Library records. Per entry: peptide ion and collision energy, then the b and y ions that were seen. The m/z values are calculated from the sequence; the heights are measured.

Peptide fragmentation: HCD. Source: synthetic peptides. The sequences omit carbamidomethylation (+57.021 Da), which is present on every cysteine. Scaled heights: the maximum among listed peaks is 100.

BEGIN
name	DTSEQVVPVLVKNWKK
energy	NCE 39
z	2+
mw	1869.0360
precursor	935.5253
M/Z  rel_int  assignment
147.113  9  y1+
217.082  89  b2+
275.208  20  y2+
304.114  18  b3+
433.157  33  b4+
461.287  19  y3+
561.215  40  b5+
575.330  53  y4+
660.284  27  b6+
703.425  47  y5+
802.493  25  y6+
915.577  22  y7+
1014.646  8  y8+
1111.699  100  y9+
1210.767  25  y10+
1309.835  10  y11+
END

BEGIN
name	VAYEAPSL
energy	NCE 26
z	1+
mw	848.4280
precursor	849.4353
M/Z  rel_int  assignment
171.113  2  b2+
219.134  3  y2+
316.187  100  y3+
334.176  8  b3+
387.224  32  y4+
463.219  18  b4+
516.266  6  y5+
534.256  55  b5+
631.309  6  b6+
679.330  6  y6+
718.341  4  b7+
750.367  1  y7+
END

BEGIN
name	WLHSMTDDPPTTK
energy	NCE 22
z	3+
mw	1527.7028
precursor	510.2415
M/Z  rel_int  assignment
147.113  2  y1+
248.160  1  y2+
272.160  50  y5++
300.171  2  b2+
328.155  4  b5++
329.674  12  y6++
349.208  2  y3+
378.679  9  b6++
387.187  4  y7++
436.192  21  b7++
437.230  3  b3+
437.711  5  y8++
446.261  33  y4+
493.705  56  b8++
503.232  1  y9++
524.262  3  b4+
542.232  6  b9++
543.314  100  y5+
615.277  4  y11++
655.302  7  b5+
658.341  18  y6+
671.819  8  y12++
756.350  7  b6+
773.368  16  y7+
871.377  8  b7+
874.415  8  y8+
986.404  23  b8+
END

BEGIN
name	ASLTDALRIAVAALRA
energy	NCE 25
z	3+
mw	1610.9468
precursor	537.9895
M/Z  rel_int  assignment
159.076  12  b2+
251.161  1  y5++
272.160  2  b3+
336.214  4  y7++
373.208  4  b4+
414.732  1  b8++
430.277  11  y4+
471.274  10  b9++
488.235  1  b5+
501.314  20  y5+
556.327  4  b11++
562.867  23  y11++
591.846  1  b12++
620.380  34  y12++
670.904  100  y13++
671.420  78  y7+
727.446  60  y14++
761.957  4  b15++
770.962  18  y15++
941.541  8  b9+
1111.647  1  b11+
END